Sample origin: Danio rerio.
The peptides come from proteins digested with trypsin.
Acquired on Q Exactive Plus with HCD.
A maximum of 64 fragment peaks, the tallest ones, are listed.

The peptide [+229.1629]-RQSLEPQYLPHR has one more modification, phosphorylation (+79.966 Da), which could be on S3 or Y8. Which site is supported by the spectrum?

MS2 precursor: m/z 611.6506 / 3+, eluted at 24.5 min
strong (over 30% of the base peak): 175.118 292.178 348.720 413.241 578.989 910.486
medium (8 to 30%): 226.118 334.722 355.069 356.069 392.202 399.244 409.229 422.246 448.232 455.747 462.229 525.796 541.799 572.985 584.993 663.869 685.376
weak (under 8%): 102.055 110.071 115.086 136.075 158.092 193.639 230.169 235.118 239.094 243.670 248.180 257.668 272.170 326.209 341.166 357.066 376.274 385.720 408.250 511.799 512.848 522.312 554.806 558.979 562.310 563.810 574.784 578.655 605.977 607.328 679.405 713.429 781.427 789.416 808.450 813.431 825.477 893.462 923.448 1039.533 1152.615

Modification at S3 explains b5^2+ at 462.229, y5 at 685.376 and y7 at 910.486; modification at Y8 does not. [+229.1629]-RQS[+79.9663]LEPQYLPHR, with S3 as the site.

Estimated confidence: near certain
Annotation: 175.118 y1, 409.229 y3, 522.312 y4, 685.376 y5, 813.431 y6, 910.486 y7, 455.747 y7^2+, 1039.533 y8, 1152.615 y9, 193.639 b1^2+, 257.668 b2^2+, 341.166 b3^2+, 923.448 b5, 462.229 b5^2+, 574.784 b7^2+, 158.092 y1-NH3, 392.202 y3-NH3, 893.462 y7-NH3, 292.178 b3-H3PO4^2+, 348.720 b4-H3PO4^2+, 825.477 b5-H3PO4, 413.241 b5-H3PO4^2+, 525.796 b7-H3PO4^2+, 607.328 b8-H3PO4^2+, 663.869 b9-H3PO4^2+, 578.989 precursor-H3PO4^3+, 605.977 precursor-NH3^3+, 226.118 internal-PQ, 235.118 internal-PH, 102.055 imm(E), 110.071 imm(H), 136.075 imm(Y), 230.169 cleaved tag